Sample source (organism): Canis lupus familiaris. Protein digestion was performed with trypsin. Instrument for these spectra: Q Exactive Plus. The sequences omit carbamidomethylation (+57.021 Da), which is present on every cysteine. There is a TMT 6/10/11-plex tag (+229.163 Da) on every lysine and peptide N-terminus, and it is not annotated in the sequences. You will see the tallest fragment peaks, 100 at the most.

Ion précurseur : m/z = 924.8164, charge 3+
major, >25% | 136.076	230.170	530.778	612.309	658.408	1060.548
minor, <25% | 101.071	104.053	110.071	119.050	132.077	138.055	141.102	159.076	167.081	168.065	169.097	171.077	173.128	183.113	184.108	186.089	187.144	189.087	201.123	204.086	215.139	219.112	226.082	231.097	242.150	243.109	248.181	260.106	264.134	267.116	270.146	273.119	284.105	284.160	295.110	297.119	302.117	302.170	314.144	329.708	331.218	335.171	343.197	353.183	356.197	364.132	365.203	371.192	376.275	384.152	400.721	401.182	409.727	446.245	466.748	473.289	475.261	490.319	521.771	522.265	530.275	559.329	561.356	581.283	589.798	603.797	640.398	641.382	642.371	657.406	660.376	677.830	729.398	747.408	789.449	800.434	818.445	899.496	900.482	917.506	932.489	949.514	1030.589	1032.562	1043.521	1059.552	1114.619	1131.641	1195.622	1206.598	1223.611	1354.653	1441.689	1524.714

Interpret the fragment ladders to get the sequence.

A neutral mass of 2771.427 Da follows from the precursor at m/z 924.8164 with charge 3+.

y series | from C-terminus | start H2O + H+ (19.018):
y1 376.275: +357.257 = K(+229.16)
y2 490.319: +114.044 = N
y3 561.356: +71.037 = A
y4 658.408: +97.052 = P
y5 789.449: +131.041 = M
y6 917.506: +128.057 = Q
y7 1030.589: +113.083 = L/I
y8 1131.641: +101.052 = T
Last y -> MH+ (whole peptide): 1640.79 = unidentified residues

b ladder from the N-terminus, baseline proton = 1.007:
b1 331.218: +330.211 = T with the terminal +229.16
b2 446.245: +115.027 = D
b3 559.329: +113.084 = L/I
b4 660.376: +101.047 = T
b5 747.408: +87.032 = S
b6 818.445: +71.037 = A
b7 932.489: +114.044 = N
b8 1060.548: +128.059 = Q
b9 1223.611: +163.063 = Y
b10 1354.653: +131.042 = M
b11 1441.689: +87.036 = S

b 1441.689 plus y 1131.641 differs from the neutral mass plus two protons by 200.11 = a gap consistent with L/I + S, or T + V

That gives TDLTSANQYMS{200.11}TLQMPANK; these steps do not settle the rest. Read L as L or I.

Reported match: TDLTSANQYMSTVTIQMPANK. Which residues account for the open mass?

- TV: calculated 200.116, observed 200.11
The peptide's calculated mass is 2771.424 Da.

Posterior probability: 0.99
Annotation: 376.275 = y1 +K; 490.319 = y2 +N; 561.356 = y3 +A; 658.408 = y4 +P; 329.708 = y4++; 789.449 = y5 +M; 917.506 = y6 +Q; 1030.589 = y7 +I; 1131.641 = y8 +T; 331.218 = b1 +T; 446.245 = b2 +D; 559.329 = b3 +L; 660.376 = b4 +T; 747.408 = b5 +S; 818.445 = b6 +A; 932.489 = b7 +N; 1060.548 = b8 +Q; 1223.611 = b9 +Y; 1354.653 = b10 +M; 1441.689 = b11 +S; 473.289 = y2-NH3; 640.398 = y4-H2O; 641.382 = y4-NH3; 900.482 = y6-NH3; 1114.619 = y8-NH3; 642.371 = b4-H2O; 729.398 = b5-H2O; 800.434 = b6-H2O; 1043.521 = b8-NH3; 1524.714 = b12-H2O; 1195.622 = a9; 141.102 = internal PA-CO; 159.076 = internal SA; 169.097 = internal PA; 171.077 = internal TS-H2O; 173.128 = internal TV-CO; 183.113 = internal TV-H2O; 186.089 = internal AN; 187.144 = internal LT-CO; 189.087 = internal TS; 201.123 = internal TV; 215.139 = internal LT; 242.150 = internal IQ; 243.109 = internal NQ; 260.106 = internal QM; 267.116 = internal YM-CO; 273.119 = internal SAN; 284.160 = internal LTS-H2O; 295.110 = internal YM; 302.170 = internal LTS; 314.144 = internal ANQ; 343.197 = internal TIQ; 101.071 = imm(Q); 104.053 = imm(M); 136.076 = imm(Y); 230.170 = tag ion